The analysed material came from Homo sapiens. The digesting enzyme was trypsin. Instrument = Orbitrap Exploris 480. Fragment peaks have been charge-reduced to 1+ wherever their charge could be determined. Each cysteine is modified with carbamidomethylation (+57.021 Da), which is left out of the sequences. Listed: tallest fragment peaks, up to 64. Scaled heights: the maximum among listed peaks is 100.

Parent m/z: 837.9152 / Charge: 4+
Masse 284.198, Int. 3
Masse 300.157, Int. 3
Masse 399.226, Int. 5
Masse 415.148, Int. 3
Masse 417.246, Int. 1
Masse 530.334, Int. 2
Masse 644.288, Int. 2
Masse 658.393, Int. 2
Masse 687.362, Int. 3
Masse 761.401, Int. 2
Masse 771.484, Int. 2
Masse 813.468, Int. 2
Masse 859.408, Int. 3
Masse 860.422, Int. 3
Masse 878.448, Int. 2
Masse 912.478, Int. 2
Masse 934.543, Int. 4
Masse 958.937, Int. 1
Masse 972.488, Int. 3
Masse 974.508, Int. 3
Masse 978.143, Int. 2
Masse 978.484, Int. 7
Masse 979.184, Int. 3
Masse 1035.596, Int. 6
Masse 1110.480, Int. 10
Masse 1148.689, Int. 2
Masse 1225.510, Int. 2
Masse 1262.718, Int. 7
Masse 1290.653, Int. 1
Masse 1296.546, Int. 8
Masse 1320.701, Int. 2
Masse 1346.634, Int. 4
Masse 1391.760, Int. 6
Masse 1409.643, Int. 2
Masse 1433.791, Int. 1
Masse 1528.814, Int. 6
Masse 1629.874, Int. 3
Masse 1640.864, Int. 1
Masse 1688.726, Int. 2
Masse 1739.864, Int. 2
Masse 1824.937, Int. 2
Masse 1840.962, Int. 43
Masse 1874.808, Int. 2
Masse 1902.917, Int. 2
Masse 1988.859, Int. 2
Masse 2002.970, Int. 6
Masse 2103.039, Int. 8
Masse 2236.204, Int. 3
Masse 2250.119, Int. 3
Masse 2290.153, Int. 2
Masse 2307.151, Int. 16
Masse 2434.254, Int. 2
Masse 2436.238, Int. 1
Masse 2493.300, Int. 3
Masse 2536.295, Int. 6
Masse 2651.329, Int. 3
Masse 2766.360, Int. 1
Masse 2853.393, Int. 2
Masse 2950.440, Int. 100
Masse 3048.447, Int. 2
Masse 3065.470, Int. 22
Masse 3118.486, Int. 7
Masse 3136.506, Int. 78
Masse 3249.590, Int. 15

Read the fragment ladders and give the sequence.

The 4+ precursor ion, m/z 837.9152, has neutral mass 3347.632 Da.

Starting from water plus a proton (19.018), the y series reads from the C-terminus:
y(n) 417.246: +398.228 = residues left unassigned
y(n) 530.334: +113.088 = L/I
y(n) 658.393: +128.059 = Q
y(n) 771.484: +113.091 = L/I
y(n) 934.543: +163.059 = Y
y(n) 1035.596: +101.053 = T
y(n) 1148.689: +113.093 = L/I
y(n) 1262.718: +114.029 = N
y(n) 1391.760: +129.042 = E
y(n) 1528.814: +137.054 = H
y(n) 1629.874: +101.060 = T
y(n) 1840.962: +211.088 = a gap consistent with N + P
y(n) 2103.039: +262.077 = a gap consistent with D + F, or D + M(+15.99), or M + M
y(n) 2250.119: +147.080 = F
y(n) 2307.151: +57.032 = G
y(n) 2536.295: +229.144 = a gap consistent with K + T
y(n) 2651.329: +115.034 = D
y(n) 2766.360: +115.031 = D
y(n) 2853.393: +87.033 = S
y(n) 2950.440: +97.047 = P
y(n) 3065.470: +115.030 = D
y(n) 3136.506: +71.036 = A
y(n) 3249.590: +113.084 = L/I
Last y ion to MH+: 99.05 = V

b ladder from the N-terminus, baseline proton = 1.007:
b(n) 284.198: +283.191 = residues left unassigned
b(n) 399.226: +115.028 = D

These steps get as far as VLADPSDD[gap 229.144]GF[gap 262.077][gap 211.088]THENLTYLQL[gap 398.228], leaving the gaps open. L = Leu or Ile.

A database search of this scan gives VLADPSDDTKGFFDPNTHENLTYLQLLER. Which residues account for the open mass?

229.144 = TK (calculated 229.143)
262.077 = FD (calculated 262.095)
211.088 = PN (calculated 211.096)
398.228 = LER (calculated 398.228)
Peptide mass: 3347.631 Da (calculated).

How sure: 99%
Assignments:
284.198 → b3
300.157 → internal LAD
399.226 → b4
415.148 → internal DPSD
417.246 → y3
530.334 → y4
644.288 → internal PSDDTK
658.393 → y5
771.484 → y6
912.478 → y15-NH3++
934.543 → y7
978.143 → b26+++
1035.596 → y8
1148.689 → y9
1262.718 → y10
1391.760 → y11
1528.814 → y12
1629.874 → y13
1840.962 → y15
2103.039 → y17
2250.119 → y18
2290.153 → y19-NH3
2307.151 → y19
2536.295 → y21
2651.329 → y22
2766.360 → y23
2853.393 → y24
2950.440 → y25
3048.447 → y26-NH3
3065.470 → y26
3118.486 → y27-H2O
3136.506 → y27
3249.590 → y28